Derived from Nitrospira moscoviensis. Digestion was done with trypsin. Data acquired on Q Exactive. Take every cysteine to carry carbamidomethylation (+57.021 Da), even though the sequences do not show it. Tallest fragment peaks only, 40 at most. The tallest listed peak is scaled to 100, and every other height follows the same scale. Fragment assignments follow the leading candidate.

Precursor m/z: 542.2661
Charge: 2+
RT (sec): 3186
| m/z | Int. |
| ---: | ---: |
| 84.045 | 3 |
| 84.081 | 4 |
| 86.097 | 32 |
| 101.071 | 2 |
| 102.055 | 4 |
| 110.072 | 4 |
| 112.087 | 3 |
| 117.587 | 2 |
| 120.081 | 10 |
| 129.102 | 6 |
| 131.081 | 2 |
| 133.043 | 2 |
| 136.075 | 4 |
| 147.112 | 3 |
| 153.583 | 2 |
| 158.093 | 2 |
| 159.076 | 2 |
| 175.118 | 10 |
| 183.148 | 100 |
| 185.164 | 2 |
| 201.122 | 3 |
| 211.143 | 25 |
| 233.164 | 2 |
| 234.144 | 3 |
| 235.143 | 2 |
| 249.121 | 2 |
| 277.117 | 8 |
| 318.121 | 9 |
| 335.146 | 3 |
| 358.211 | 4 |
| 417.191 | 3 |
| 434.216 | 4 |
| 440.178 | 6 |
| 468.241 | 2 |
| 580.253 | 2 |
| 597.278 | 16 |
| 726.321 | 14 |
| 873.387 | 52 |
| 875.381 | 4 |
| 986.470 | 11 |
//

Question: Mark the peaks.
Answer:
175.118 y1 +R
335.146 y2 +C
434.216 y3 +V
597.278 y4 +Y
726.321 y5 +E
873.387 y6 +F
986.470 y7 +I
211.143 b2 +PI
358.211 b3 +F
158.093 y1-NH3
318.121 y2-NH3
417.191 y3-NH3
580.253 y4-NH3
183.148 a2
249.121 internal FE-CO
277.117 internal FE
440.178 internal FEY
84.045 immonium E-H2O
86.097 immonium L/I
102.055 immonium E
112.087 immonium R-NH3
120.081 immonium F
133.043 immonium C(cam)
136.075 immonium Y

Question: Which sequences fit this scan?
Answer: PIFEYVCR - 99%

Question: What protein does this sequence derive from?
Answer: Putative regulatory protein FmdB zinc ribbon domain-containing protein (NITMOv2_2379, A0A0K2GD51), residues 2 to 9.

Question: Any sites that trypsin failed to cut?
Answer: None.

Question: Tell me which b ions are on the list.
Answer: b2 and b3.

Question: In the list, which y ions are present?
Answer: y1, y2, y3, y4, y5, y6 and y7.